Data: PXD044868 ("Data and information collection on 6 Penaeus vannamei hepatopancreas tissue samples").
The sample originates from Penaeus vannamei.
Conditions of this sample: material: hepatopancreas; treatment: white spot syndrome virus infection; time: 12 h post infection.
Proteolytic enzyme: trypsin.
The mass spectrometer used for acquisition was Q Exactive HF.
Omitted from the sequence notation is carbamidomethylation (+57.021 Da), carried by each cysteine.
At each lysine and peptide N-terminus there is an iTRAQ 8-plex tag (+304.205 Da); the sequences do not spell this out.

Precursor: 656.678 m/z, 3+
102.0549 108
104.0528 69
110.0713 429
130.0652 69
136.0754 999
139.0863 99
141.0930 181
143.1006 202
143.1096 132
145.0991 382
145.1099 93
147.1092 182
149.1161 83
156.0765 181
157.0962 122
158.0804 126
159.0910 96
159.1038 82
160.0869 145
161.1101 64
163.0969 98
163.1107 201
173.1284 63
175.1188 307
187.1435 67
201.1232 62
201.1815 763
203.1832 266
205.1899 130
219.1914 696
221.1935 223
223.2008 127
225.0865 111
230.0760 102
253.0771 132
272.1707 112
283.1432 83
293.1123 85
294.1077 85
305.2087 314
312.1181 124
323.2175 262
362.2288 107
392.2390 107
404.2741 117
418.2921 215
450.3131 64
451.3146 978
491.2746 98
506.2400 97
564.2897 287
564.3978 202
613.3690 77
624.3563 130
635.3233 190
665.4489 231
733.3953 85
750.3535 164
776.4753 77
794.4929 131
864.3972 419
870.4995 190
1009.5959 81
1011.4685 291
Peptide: SGDADNFYETLK
Assignment confidence: high
Elemental formula: C73[13C]14H134N20[15N]2O29; Calculated mass: 1967.0097 Da; Share of listed intensity explained: 36%; Backbone bonds with an ion: 10 of 11; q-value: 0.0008; Species: Penaeus vannamei; Residues whose order the peaks leave open: G2-D3
Explained peaks:
102.0549 108 imm(E)
104.0528 69 unassigned
110.0713 429 unassigned
130.0652 69 unassigned
136.0754 999 imm(Y)
139.0863 99 unassigned
141.0930 181 unassigned
143.1006 202 unassigned
143.1096 132 unassigned
145.0991 382 unassigned
145.1099 93 unassigned
147.1092 182 unassigned
149.1161 83 unassigned
156.0765 181 unassigned
157.0962 122 unassigned
158.0804 126 unassigned
159.0910 96 unassigned
159.1038 82 unassigned
160.0869 145 unassigned
161.1101 64 unassigned
163.0969 98 unassigned
163.1107 201 unassigned
173.1284 63 unassigned
175.1188 307 unassigned
187.1435 67 unassigned
201.1232 62 unassigned
201.1815 763 unassigned
203.1832 266 unassigned
205.1899 130 unassigned
219.1914 696 unassigned
221.1935 223 unassigned
223.2008 127 unassigned
225.0865 111 unassigned
230.0760 102 unassigned
253.0771 132 unassigned
272.1707 112 unassigned
283.1432 83 unassigned
293.1123 85 unassigned
294.1077 85 unassigned
305.2087 314 intact tag
312.1181 124 unassigned
323.2175 262 unassigned
362.2288 107 unassigned
392.2390 107 b1
404.2741 117 unassigned
418.2921 215 unassigned
450.3131 64 unassigned
451.3146 978 y1
491.2746 98 unassigned
506.2400 97 unassigned
564.2897 287 b3
564.3978 202 y2
613.3690 77 unassigned
624.3563 130 unassigned
635.3233 190 b4
665.4489 231 y3
733.3953 85 unassigned
750.3535 164 b5
776.4753 77 y4-H2O
794.4929 131 y4
864.3972 419 b6
870.4995 190 unassigned
1009.5959 81 unassigned
1011.4685 291 b7